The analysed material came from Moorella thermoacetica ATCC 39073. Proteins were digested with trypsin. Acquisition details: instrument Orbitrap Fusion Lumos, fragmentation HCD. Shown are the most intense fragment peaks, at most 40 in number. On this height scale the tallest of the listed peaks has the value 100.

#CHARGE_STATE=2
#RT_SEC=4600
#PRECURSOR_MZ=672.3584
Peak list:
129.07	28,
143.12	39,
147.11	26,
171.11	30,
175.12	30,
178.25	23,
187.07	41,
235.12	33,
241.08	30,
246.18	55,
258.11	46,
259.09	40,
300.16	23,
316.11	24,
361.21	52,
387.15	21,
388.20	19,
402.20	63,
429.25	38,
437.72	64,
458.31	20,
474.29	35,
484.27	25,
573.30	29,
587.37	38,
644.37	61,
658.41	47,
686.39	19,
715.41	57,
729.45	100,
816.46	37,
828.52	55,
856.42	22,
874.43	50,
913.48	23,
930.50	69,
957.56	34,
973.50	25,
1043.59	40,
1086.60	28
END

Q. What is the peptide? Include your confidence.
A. {"AGEEEVAALIDVK": 0.99}

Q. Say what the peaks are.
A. 729.45 [y7+], 246.18 [y2+], 828.52 [y8+], 361.21 [y3+], 658.41 [y6+], 258.11 [b3+], 587.37 [y5+], 474.29 [y4+], 957.56 [y9+], 129.07 [b2+], 1086.60 [y10+], 147.11 [y1+], 316.11 [int. GEE], 300.16 [int. EVA], 387.15 [b4+]
Probable co-eluting peptide: HPHVFGQAVLNTAGEVLAR, 3+, precursor 672.70. Ions: 175.12 [y1+], 235.12 [b2+], 458.31 [y4+], 644.37 [y6+], 715.41 [y7+], 816.46 [y8+], 874.43 [b8+], 930.50 [y9+], 973.50 [b9+], 1043.59 [y10+]